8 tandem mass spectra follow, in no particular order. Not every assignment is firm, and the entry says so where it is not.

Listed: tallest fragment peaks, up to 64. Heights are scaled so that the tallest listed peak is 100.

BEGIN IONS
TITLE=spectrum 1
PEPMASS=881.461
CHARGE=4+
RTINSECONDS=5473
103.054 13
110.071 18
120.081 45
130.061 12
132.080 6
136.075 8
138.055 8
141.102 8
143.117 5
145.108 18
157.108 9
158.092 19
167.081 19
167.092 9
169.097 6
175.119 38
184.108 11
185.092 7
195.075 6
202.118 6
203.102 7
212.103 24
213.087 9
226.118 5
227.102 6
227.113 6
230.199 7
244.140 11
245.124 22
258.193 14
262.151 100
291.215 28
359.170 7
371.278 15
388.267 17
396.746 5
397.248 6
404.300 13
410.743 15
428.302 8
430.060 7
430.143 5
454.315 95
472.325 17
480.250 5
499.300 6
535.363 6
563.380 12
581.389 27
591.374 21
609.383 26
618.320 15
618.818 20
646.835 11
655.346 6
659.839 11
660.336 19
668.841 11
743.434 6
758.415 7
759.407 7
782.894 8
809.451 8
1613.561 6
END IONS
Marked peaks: none made
Possible sequences: not identified

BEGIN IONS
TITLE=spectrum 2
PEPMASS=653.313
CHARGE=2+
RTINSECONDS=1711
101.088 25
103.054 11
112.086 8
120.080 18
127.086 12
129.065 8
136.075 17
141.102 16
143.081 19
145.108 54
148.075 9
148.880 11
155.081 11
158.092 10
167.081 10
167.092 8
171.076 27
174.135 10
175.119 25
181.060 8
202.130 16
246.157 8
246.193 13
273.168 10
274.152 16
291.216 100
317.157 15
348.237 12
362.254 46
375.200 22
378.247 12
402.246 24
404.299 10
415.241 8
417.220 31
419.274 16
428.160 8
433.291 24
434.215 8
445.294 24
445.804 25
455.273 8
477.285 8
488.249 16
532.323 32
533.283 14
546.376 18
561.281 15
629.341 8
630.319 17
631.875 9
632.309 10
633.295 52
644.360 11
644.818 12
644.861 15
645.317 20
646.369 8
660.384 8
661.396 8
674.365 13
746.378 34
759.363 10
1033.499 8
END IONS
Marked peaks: none made
Possible sequences: unidentified

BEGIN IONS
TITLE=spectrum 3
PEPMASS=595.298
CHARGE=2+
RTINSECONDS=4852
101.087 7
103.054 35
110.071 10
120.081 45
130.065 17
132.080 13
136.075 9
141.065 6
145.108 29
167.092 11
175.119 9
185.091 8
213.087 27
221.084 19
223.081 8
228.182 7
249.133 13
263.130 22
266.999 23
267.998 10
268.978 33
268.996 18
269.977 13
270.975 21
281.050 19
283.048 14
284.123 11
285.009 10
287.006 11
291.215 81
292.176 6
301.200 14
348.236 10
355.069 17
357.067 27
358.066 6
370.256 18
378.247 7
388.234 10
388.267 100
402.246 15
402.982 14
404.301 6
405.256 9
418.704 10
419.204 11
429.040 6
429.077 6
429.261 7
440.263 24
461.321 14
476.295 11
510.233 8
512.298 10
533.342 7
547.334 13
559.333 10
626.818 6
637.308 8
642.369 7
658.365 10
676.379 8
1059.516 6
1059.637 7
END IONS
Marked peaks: 291.215 [y1], 348.236 [y2], 405.256 [y3], 476.295 [y4], 547.334 [y5], 185.091 [b2], 388.234 [y3-NH3], 1059.516 [y10-NH3], 145.108 [cleaved tag]
Possible sequences:
* [Acetyl]-AAEEEAAAGGK[iTRAQ4plex] | 75%

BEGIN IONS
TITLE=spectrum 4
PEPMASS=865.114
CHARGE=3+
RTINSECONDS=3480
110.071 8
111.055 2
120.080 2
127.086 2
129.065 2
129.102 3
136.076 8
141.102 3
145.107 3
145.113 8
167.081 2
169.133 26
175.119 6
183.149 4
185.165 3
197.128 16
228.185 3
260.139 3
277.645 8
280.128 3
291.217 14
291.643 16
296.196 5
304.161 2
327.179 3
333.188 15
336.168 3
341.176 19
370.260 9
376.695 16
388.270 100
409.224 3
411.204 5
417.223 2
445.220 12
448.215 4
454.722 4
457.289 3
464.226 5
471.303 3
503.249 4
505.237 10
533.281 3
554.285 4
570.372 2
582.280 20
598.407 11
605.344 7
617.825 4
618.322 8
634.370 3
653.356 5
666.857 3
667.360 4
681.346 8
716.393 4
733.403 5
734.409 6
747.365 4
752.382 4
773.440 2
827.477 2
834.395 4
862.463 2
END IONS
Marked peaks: 175.119 [y1], 618.322 [y5], 834.395 [y7], 752.382 [b5], 110.071 [imm H], 136.076 [imm Y]
Possible sequences:
* [iTRAQ4plex]-YQTSQERVVDK[iTRAQ4plex]HESVEQSR | 60%

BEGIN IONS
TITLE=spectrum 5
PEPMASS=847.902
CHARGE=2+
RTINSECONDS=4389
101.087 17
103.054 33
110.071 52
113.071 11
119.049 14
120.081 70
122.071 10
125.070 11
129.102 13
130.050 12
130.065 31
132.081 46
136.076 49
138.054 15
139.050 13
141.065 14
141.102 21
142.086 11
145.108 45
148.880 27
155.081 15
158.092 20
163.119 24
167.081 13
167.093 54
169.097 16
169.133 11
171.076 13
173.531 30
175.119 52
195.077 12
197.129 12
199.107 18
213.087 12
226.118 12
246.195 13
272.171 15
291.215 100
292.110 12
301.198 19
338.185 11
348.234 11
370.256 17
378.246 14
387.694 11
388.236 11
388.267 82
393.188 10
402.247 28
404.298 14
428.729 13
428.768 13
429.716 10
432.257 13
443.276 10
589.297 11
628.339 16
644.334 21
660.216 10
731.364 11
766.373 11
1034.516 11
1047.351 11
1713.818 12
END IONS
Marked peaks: none made
Possible sequences: none found

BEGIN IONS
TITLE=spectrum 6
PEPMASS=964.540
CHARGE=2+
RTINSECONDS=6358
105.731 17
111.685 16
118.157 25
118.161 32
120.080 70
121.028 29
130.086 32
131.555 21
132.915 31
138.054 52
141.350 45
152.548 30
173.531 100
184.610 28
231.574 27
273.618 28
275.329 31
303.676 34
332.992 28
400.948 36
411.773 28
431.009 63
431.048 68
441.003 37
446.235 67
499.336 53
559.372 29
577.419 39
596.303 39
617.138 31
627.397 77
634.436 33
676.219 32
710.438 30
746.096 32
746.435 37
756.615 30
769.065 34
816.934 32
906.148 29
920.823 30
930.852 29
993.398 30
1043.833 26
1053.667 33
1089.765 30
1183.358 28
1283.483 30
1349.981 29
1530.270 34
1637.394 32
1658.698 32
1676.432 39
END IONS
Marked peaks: none made
Possible sequences: no reliable match

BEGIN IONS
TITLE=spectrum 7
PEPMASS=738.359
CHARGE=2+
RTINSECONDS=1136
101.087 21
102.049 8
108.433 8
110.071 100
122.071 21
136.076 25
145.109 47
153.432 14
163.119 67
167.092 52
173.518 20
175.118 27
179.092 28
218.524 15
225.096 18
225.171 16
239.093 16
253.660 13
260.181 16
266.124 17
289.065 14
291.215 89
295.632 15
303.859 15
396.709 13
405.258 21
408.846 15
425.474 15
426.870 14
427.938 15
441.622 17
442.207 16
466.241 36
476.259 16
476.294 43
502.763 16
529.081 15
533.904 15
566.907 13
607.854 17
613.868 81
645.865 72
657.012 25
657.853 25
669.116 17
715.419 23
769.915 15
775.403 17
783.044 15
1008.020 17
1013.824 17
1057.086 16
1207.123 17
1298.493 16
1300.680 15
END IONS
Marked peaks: none made
Possible sequences: unidentified

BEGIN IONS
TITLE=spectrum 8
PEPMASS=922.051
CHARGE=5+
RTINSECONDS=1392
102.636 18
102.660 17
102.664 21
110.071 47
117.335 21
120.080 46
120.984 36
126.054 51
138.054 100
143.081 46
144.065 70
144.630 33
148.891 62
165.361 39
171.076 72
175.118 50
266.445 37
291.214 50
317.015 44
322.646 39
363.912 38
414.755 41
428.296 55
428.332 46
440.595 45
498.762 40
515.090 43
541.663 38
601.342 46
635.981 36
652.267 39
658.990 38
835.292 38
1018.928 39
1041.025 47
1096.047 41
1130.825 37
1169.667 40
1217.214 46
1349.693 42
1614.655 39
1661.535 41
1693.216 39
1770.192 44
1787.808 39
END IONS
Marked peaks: none made
Possible sequences: not identified

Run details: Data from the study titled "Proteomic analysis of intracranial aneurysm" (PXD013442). The sample analysed here came from Homo sapiens. Recorded for this sample: material: brain vessel tissue; groups in itraq mix: control and three intracranial aneurysm subgroups (pooled). Digestion: trypsin. Note that the data were acquired on LTQ Orbitrap with HCD fragmentation.